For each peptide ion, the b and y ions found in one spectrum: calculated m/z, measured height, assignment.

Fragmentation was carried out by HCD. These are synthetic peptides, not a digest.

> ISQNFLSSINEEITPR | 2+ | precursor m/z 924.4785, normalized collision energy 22
175.119 28 y1
201.123 14 b2
272.172 619 y2
329.182 56 b3
373.219 999 y3
443.225 141 b4
486.303 127 y4
590.293 408 b5
615.346 169 y5
703.377 267 b6
744.389 113 y6
790.409 84 b7
824.420 169 y14^2
858.432 478 y7
867.936 70 y15^2
877.441 42 b8
971.516 183 y8
990.525 56 b9
1058.548 366 y9
1104.568 14 b10
1145.580 718 y10
1233.611 42 b11
1258.664 408 y11
1362.654 42 b12
1405.732 98 y12
1475.738 127 b13
1519.775 84 y13
1576.785 70 b14

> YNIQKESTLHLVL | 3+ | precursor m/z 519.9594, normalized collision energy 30
132.102 519 y1
231.170 260 y2
278.114 929 b2
344.254 30 y3
391.198 140 b3
584.340 130 y10^2
594.397 40 y5
607.812 999 b10^2
640.882 390 y11^2
647.351 120 b5
664.354 340 b11^2
695.445 70 y6
697.904 290 y12^2
713.888 110 b12^2
776.394 50 b6
782.477 90 y7
911.520 110 y8
1039.615 100 y9
1077.557 110 b9
1167.673 50 y10

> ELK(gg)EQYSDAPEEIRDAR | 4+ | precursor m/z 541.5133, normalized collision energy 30
175.119 30 y1
243.134 30 b2
246.156 559 y2
315.688 50 y5^2
329.174 100 y8^3
352.853 20 y9^3
361.183 10 y3
380.209 40 y6^2
444.730 40 y7^2
485.272 40 b3
493.257 599 y8^2
528.775 679 y9^2
586.289 689 y10^2
614.314 40 b4
629.805 999 y11^2
640.973 110 y15^3
711.336 380 y12^2
742.373 40 b5
775.366 50 y13^2
839.887 30 y14^2

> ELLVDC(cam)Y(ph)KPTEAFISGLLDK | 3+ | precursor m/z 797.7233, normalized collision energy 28
147.113 20 y1
243.134 460 b2
262.140 80 y2
356.218 240 b3
375.224 30 y3
545.329 50 y5
632.361 230 y6
709.898 30 y13^2
745.445 140 y7
831.413 90 y14^2
892.514 100 y8
911.428 270 y15^2
963.551 100 y9
968.942 999 y16^2
1018.476 619 y17^2
1075.018 270 y18^2
1092.594 30 y10
1290.694 220 y12

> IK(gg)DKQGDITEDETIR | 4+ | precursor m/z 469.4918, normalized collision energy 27
175.119 260 y1
195.129 70 y3^2
288.203 420 y2
300.491 10 b7^3
317.164 30 y5^2
356.229 80 b2
364.208 10 b5^2
371.868 20 b9^3
389.251 999 y3
392.719 20 b6^2
450.233 450 b7^2
468.904 30 y12^3
471.256 40 b3
488.751 10 y8^2
506.775 280 b8^2
518.293 400 y4
557.299 300 b9^2
599.351 40 b4
621.820 160 b10^2
633.320 410 y5
679.333 350 b11^2
727.410 30 b5
743.855 40 b12^2
762.363 90 y6
784.431 20 b6
863.411 20 y7
899.458 160 b7
1012.542 90 b8

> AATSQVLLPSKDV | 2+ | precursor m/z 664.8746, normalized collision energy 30
118.086 90 y1
143.081 70 b2
233.113 30 y2
244.129 100 b3
331.161 20 b4
361.208 90 y3
448.240 40 y4
459.220 60 b5
545.293 999 y5
558.288 100 b6
658.377 270 y6
671.372 100 b7
771.461 160 y7
784.456 40 b8
870.529 100 y8
968.541 20 b10
998.588 30 y9
1085.620 60 y10
1186.668 50 y11